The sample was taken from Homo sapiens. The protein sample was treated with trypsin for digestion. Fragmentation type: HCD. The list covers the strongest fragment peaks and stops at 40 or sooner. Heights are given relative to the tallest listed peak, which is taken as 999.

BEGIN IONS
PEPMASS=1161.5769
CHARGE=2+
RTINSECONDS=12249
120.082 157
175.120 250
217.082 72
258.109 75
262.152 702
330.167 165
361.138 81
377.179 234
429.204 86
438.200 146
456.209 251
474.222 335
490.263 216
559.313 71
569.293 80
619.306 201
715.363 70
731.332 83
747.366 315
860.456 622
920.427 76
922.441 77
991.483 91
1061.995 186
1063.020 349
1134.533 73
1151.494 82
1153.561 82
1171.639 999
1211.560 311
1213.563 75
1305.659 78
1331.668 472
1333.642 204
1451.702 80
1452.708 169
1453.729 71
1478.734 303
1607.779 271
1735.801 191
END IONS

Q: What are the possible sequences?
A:
- IGSSELQEFC(+57.02)PTILQQ(+0.98)LDSR, very strong

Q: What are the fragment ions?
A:
175.120,y1
262.152,y2
377.179,y3
490.263,y4
619.306,y5
747.366,y6
860.456,y7
1171.639,y10
1331.668,y11
1478.734,y12
1607.779,y13
474.222,b5
715.363,b7
991.483,b9
456.209,b5-H2O
569.293,b6-H2O
217.082,int. SE
258.109,int. QE
330.167,int. SEL
361.138,int. GSSE
120.082,imm. F

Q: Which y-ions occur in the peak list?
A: y1, y2, y3, y4, y5, y6, y7, y10, y11, y12 and y13.

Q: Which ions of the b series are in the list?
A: b5, b7 and b9.